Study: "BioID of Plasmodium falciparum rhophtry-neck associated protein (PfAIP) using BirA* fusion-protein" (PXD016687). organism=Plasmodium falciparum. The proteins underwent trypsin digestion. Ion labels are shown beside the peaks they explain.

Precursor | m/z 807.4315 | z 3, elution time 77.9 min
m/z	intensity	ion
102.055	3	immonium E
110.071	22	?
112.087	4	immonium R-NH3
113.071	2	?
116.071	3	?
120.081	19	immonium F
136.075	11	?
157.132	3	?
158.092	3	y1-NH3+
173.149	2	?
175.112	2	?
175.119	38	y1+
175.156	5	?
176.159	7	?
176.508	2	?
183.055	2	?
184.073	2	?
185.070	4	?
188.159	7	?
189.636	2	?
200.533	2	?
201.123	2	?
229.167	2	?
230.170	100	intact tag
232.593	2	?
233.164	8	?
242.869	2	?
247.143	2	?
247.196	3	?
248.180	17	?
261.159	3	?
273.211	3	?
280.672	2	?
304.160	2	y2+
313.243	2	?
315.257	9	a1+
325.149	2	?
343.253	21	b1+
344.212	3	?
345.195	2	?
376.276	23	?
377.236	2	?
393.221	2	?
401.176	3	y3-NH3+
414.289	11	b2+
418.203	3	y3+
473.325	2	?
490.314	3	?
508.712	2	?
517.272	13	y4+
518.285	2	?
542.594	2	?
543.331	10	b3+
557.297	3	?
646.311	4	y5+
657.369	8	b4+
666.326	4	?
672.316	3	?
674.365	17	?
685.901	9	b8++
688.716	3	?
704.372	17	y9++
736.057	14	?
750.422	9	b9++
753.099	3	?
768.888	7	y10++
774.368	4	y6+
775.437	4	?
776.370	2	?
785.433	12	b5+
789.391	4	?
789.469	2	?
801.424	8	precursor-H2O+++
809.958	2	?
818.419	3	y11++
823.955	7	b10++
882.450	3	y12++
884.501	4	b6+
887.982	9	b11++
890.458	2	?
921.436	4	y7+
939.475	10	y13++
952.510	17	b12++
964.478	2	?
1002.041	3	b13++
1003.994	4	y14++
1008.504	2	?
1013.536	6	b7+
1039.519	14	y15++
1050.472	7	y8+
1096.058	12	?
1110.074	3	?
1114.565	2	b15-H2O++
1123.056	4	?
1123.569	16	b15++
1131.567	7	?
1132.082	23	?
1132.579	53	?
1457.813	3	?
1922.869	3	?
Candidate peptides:
* (tmt)-LAENQVEK(tmt)EFQEVNER, confident, 99%
PTMs: a TMT 6/10/11-plex tag on the N-terminus and a TMT 6/10/11-plex tag on K8 | Mass error: -0.9 ppm | Intensity explained: 55% | Backbone bonds with an ion: 15 of 15 | From protein: Plasmodium RESA N-terminal domain-containing protein (PF3D7_0532300, Q8I3F1) | Location: 442-457 | Organism: Plasmodium falciparum | Observed mass: 2419.273 Da